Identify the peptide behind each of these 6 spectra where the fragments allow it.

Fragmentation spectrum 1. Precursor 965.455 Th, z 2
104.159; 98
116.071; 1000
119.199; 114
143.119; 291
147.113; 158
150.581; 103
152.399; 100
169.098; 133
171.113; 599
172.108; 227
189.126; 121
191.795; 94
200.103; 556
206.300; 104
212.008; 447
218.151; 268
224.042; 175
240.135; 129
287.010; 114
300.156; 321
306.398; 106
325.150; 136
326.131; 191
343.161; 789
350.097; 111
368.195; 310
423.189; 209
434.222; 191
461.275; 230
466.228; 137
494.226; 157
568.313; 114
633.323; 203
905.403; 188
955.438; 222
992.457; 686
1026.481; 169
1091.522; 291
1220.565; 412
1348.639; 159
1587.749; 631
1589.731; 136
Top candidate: QAE(me)PAAQEVSEE(me)AQSEAK
Confidence: about even
Not ruled out: QAE(me)PAAQEVSE(me)EAQSEAK (about even)
Labelled peaks, taking the likeliest candidate: 147.113: y1+, 169.098: internal-PA, 172.108: a2+, 200.103: b2+, 218.151: y2+, 240.135: internal-PAA, 325.150: b3-H2O+, 326.131: b3-NH3+, 343.161: b3+, 368.195: internal-PAAQ, 423.189: b4-NH3+, 434.222: y4+, 494.226: b5-NH3+, 633.323: y6+, 992.457: y9+, 1091.522: y10+, 1220.565: y11+, 1348.639: y12+, 1587.749: y15+

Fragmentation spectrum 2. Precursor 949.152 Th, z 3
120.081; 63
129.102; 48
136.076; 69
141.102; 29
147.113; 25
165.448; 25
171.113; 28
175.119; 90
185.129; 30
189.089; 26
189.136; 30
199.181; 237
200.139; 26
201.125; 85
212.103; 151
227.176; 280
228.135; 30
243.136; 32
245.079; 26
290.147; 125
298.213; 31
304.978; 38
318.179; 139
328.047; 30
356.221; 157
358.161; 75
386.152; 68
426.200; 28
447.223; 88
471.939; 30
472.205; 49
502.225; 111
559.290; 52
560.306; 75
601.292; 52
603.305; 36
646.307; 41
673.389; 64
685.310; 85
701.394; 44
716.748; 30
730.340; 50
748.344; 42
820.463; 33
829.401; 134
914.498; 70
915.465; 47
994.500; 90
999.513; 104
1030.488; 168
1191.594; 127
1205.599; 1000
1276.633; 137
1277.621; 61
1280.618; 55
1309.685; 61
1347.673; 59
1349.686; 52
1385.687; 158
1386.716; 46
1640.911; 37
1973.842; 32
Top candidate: LLEPTFGGVNLEDIAAPNC[+71.0371]FIIEE[+14.0157]R
Confidence: less likely
Not ruled out: none
Labelled peaks: 120.081: imm. F, 175.119: y1+, 185.129: internal-IA, 199.181: a2+, 200.139: internal-NL-CO, 212.103: internal-PN, 227.176: b2+, 228.135: internal-NL, 243.136: internal-LE, 245.079: internal-ED, 318.179: y2+, 356.221: b3+, 358.161: internal-LED, 386.152: internal-PNC[+71.0371], 447.223: y3+, 472.205: internal-NLED, 559.290: internal-PTFGGV, 560.306: y4+, 603.305: y9++, 646.307: internal-PNC[+71.0371]FI, 673.389: y5+, 701.394: b6+, 820.463: y6+, 914.498: b9+, 994.500: y7+, 1205.599: y9+, 1276.633: y10+, 1347.673: y11+, 1385.687: b13+

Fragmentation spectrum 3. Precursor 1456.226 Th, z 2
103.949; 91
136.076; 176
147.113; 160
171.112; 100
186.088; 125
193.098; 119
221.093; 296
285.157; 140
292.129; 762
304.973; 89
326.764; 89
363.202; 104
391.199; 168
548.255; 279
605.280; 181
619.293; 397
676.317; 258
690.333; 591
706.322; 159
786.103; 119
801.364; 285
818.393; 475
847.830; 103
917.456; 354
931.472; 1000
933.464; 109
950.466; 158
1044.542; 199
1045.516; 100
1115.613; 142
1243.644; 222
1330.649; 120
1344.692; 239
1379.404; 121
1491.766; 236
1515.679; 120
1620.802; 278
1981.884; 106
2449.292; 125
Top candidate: GYAVGQFNLNNLEFTQAILQAAE(me)EEK
Confidence: less likely
Not ruled out: GYAVGQFNLNNLEFTQAILQAAEEE(me)K (less likely); GYAVGQFNLNNLEFTQAILQAAEE(me)EK (less likely)
Labelled peaks, taking the likeliest candidate: 136.076: imm. Y, 147.113: y1+, 171.112: internal-AV, 186.088: internal-GQ, 193.098: a2+, 221.093: b2+, 285.157: internal-VGQ, 292.129: b3+, 363.202: a4+, 391.199: b4+, 548.255: y4+, 619.293: y5+, 690.333: y6+, 706.322: b7-NH3+, 801.364: y7-NH3+, 818.393: y7+, 931.472: y8+, 933.464: b9-NH3+, 950.466: b9+, 1044.542: y9+, 1115.613: y10+, 1243.644: y11+, 1344.692: y12+, 1491.766: y13+, 1620.802: y14+

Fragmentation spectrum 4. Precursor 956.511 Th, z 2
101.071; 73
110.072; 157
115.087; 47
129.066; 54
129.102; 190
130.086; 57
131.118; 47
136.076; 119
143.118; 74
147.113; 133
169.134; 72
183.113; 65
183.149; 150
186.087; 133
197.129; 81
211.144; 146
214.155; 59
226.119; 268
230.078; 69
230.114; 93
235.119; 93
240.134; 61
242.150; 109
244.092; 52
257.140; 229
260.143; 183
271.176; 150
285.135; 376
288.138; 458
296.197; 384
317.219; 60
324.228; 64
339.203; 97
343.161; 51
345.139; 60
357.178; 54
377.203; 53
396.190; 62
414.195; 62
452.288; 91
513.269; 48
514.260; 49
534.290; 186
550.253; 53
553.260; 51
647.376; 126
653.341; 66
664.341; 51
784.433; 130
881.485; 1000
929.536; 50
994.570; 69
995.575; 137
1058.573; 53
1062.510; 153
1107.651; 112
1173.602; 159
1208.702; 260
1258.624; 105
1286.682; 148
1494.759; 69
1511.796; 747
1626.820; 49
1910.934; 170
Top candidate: LC[+71.0371]IPQIDEEQVLE[+14.0157]GLK
Confidence: less likely
Not ruled out: LC[+71.0371]IPQIDEE[+14.0157]QVLEGLK (less likely)
Labelled peaks, taking the likeliest candidate: 101.071: imm. Q, 129.102: y1-H2O+, 130.086: y1-NH3+, 147.113: y1+, 260.143: a2+, 288.138: b2+, 317.219: y3+, 339.203: internal-IPQ, 357.178: internal-QID, 452.288: internal-IPQI, 929.536: y8+, 1058.573: y9+, 1173.602: y10+, 1286.682: y11+, 1494.759: y13-NH3+, 1511.796: y13+

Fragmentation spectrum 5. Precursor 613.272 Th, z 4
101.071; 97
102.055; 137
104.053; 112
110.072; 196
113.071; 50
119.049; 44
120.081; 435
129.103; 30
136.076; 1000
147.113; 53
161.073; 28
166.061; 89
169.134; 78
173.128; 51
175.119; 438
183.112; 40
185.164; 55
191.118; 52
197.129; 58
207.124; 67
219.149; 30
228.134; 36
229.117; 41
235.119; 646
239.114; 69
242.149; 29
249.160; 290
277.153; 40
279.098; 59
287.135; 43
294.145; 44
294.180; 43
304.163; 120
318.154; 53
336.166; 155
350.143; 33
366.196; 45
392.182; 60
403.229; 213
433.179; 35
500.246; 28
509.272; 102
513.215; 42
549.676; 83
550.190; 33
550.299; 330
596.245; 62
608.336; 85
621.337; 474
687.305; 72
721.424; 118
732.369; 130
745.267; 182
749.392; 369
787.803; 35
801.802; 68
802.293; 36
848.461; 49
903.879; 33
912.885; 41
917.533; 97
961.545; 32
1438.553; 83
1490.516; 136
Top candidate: IYDPHTYEGMEDLVQAFVER, carrying a calcium ion in place of two protons (+37.947 Da) at an undetermined site
Confidence: highly likely
Not ruled out: none
Labelled peaks: 101.071: imm. Q, 102.055: imm. E, 104.053: imm. M, 110.072: imm. H, 120.081: imm. F, 136.076: imm. Y, 175.119: y1+, 207.124: internal-PH-CO, 228.134: internal-VQ, 229.117: internal-DL, 235.119: internal-PH, 239.114: internal-HT, 249.160: a2+, 277.153: b2+, 279.098: internal-YD, 287.135: y2-NH3+, 304.163: y2+, 318.154: internal-PHT-H2O, 336.166: internal-PHT, 350.143: internal-DPH, 366.196: y6-H2O++, 392.182: b3+, 403.229: y3+, 550.299: y4+, 621.337: y5+, 732.369: y6-NH3+, 745.267: b12++, 749.392: y6+, 801.802: b13++, 848.461: y7+, 903.879: y15-H2O++, 912.885: y15++, 961.545: y8+

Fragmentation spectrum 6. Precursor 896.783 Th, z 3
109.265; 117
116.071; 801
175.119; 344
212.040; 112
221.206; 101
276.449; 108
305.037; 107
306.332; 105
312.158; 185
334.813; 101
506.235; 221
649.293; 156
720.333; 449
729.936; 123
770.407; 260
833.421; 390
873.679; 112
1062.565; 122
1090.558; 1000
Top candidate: none found

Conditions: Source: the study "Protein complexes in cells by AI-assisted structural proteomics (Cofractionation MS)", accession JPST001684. Taxon: Bacillus subtilis subsp. subtilis str. 168. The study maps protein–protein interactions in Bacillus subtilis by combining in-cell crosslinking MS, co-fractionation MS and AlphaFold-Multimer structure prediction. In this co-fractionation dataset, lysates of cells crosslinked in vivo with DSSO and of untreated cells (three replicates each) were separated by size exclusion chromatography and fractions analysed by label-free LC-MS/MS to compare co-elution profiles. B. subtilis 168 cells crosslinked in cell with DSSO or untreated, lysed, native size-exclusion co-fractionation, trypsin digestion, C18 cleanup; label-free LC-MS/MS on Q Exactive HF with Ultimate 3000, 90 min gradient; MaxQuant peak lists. Proteins were digested with trypsin.